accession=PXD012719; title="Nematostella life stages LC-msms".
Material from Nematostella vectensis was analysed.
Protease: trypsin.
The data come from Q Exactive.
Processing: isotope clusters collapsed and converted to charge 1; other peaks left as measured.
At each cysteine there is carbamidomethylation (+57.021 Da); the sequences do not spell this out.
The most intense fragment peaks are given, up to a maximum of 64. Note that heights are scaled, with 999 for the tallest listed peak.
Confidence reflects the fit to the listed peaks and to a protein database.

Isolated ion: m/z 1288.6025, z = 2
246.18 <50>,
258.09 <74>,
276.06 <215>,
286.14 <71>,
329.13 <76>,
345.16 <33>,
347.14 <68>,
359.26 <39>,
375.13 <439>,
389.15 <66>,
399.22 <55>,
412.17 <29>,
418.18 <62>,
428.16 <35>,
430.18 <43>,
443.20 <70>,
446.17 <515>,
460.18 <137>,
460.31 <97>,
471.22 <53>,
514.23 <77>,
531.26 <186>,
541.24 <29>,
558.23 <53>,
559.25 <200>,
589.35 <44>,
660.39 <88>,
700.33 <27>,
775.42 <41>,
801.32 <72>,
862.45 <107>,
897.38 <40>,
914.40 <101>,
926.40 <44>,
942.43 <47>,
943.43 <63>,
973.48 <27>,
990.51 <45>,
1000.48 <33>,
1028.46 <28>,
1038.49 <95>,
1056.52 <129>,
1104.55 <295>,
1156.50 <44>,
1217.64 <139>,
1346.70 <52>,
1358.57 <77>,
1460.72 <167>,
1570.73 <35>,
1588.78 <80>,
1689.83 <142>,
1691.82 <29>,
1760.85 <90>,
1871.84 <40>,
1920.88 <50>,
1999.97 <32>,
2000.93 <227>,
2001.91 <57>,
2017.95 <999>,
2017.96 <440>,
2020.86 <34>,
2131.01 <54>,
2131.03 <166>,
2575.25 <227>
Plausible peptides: {"CDVALPCATQNEINQSDAETLVK": "near certain"}
Mods: only the fixed ones
Formula: C105H174N30O41S2
Monoisotopic mass: 2575.1894 Da
Precursor error: +0.4 ppm
Matched intensity: 69%
Bonds covered: 18 of 22
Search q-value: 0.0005
Assigned peaks:
mz,ion
2017.95,y18
446.17,b4
375.13,b3
1104.55,y10
2000.93,y18-NH3
276.06,b2
559.25,b5
531.26,a5
1460.72,y13
2131.03,y19
1689.83,y15
1217.64,y11
862.45,y8
460.31,y4
1760.85,y16
660.39,y6
1588.78,y14
329.13,PCA internal
258.09,PC internal
286.14,DVA internal
347.14,a3
418.18,a4
471.22,NEIN internal
558.23,PCATQ internal
246.18,y2
990.51,y9
589.35,y5
430.18,PCAT internal
775.42,y7
359.26,y3
428.16,b4-H2O
1000.48,y18-H2O++
541.24,b5-H2O
973.48,y9-NH3